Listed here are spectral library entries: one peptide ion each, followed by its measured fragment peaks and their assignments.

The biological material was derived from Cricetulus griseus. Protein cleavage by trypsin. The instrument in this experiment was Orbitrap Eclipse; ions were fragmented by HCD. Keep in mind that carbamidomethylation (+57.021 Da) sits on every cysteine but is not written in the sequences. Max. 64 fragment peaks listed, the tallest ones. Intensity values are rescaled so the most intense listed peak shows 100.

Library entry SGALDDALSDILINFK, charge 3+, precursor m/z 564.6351
145.061  13 (b2) | 147.113  8 (y1) | 159.092  4 | 166.086  4 | 169.133  13 |
175.119  14 | 181.622  22 | 181.632  9 | 185.128  4 (internal AL) | 197.128  16 |
199.180  9 (internal IL-CO) | 201.123  22 (internal LS) | 203.066  9 (internal SD) | 203.102  17 | 216.098  21 (b3) |
227.175  10 (internal IL) | 228.134  8 (internal IN) | 229.118  11 (internal LD) | 234.124  4 | 280.166  6 |
284.161  4 | 294.181  24 (y2) | 298.176  24 | 301.187  5 (a4) | 302.099  9 (internal DDA) |
316.151  10 (internal LSD) | 317.700  6 (y5^2) | 329.182  6 (b4) | 331.125  5 | 341.219  8 (internal LIN) |
342.202  7 (internal DIL) | 344.146  4 (internal LDD) | 368.182  14 | 381.214  9 | 391.198  7 (y3-NH3) |
399.224  16 | 408.225  43 (y3) | 415.183  10 (internal ALDD) | 426.198  7 (b5-H2O) | 428.141  7 |
429.234  4 (internal LSDI) | 444.209  8 (b5) | 473.214  5 | 499.180  7 | 517.188  6 |
521.309  79 (y4) | 531.618  8 | 541.225  15 (b6-H2O) | 546.292  11 | 554.307  12 |
559.236  13 (b6) | 612.263  21 (b7-H2O) | 630.274  43 (b7) | 634.393  100 (y5) | 654.308  4 |
725.346  7 (b8-H2O) | 743.358  20 (b8) | 747.476  28 (y6) | 862.502  30 (y7) | 900.542  5 |
927.404  9 (b10-H2O) | 945.415  24 (b10) | 949.536  59 (y8) | 1058.501  7 (b11)
Est. probability: 99%